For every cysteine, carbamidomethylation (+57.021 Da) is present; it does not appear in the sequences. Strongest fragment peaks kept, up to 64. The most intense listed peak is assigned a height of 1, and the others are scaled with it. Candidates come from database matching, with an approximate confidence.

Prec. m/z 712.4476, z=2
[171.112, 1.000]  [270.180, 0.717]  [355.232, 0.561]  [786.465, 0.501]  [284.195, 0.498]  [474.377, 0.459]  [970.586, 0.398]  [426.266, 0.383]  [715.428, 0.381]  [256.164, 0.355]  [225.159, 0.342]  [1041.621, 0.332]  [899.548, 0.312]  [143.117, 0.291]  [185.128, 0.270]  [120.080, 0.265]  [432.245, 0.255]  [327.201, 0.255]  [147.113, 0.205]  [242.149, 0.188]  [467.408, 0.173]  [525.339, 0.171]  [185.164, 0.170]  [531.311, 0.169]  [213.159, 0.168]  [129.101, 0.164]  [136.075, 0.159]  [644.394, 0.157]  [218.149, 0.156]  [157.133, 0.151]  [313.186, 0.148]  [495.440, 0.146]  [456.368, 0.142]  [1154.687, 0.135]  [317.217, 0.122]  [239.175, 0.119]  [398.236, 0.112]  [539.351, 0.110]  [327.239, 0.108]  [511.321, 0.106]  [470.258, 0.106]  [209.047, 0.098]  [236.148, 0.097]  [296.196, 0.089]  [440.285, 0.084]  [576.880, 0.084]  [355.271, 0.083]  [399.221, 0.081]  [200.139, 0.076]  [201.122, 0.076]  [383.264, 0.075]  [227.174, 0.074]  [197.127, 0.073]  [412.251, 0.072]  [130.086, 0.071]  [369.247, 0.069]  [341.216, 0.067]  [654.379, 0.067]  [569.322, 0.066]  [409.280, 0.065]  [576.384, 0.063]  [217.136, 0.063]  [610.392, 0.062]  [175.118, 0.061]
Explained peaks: y(1)-H2O = 129.101; y(1)-NH3 = 130.086; a(2) = 143.117; y(1) = 147.113; LA-CO internal = 157.133; b(2) = 171.112; LA internal = 185.128; VL-CO internal = 185.164; y(2)-H2O = 200.139; y(2)-NH3 = 201.122; VL internal = 213.159; y(2) = 218.149; LAA internal = 256.164; b(3) = 270.180; AVL internal = 284.195; y(3) = 317.217; AAIA internal = 327.201; AVLA internal = 355.232; a(4) = 355.271; LAAI internal = 369.247; b(4) = 383.264; ALVD internal = 399.221; y(4) = 432.245; b(6) = 525.339; y(5) = 531.311; y(6) = 644.394; y(7) = 715.428; y(8) = 786.465; y(9) = 899.548; y(10) = 970.586; y(11) = 1041.621
Proposed peptides: {"VAVLAAIAALVDVAK": 0.99}
Calculated mass: 1422.8810 Da
Precursor mass error: -0.2 ppm
Matched intensity: 65%
Protein match: Translation elongation factor EF-3 (DASC09_002270, A0AAV5QDZ7)
Position in protein: 148-162
Neutral mass: 1422.881 Da
Order not fixed by the main ion series: V1-A2

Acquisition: Sample from Saccharomycopsis capsularis. Conditions of this sample: strain: CBS5638; material: cells; time: 3 days (vegetative growth); medium: YPD agar. Digestion of the proteins employed trypsin. MS used: Q Exactive. Processing: isotope clusters collapsed and converted to charge 1; other peaks left as measured.